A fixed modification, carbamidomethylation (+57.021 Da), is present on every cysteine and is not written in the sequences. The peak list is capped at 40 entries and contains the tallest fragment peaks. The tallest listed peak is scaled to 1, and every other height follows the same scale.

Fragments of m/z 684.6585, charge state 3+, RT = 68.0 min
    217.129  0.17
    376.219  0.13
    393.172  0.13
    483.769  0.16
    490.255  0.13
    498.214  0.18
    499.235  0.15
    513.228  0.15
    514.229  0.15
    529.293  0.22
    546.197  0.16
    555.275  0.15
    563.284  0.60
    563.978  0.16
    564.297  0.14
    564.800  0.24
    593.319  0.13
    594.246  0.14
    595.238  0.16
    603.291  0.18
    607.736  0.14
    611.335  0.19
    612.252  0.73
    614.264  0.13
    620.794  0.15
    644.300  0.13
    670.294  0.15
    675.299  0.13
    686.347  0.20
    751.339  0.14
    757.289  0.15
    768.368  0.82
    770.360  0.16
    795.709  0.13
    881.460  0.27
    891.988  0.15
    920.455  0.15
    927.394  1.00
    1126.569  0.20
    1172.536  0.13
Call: HCLSNISDPFIFNLCSK (confidence 90%)
Backbone bonds with an ion: 6 of 16
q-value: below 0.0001
Measured neutral mass: 2050.954 Da
Marked peaks: {"b3-H2O": 393.17, "b4": 498.21, "y9(2+)": 563.28, "b5-H2O": 594.25, "b5-NH3": 595.24, "y5-H2O": 603.29, "b5": 612.25, "y10(2+)": 620.79, "y6-NH3": 751.34, "y6": 768.37, "y7": 881.46, "b8": 927.39}

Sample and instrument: Taxon: Homo sapiens. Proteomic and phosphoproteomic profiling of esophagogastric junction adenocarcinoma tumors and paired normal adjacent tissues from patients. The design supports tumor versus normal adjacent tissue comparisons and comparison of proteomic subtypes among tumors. Proteins were digested with trypsin. Run on autoflex.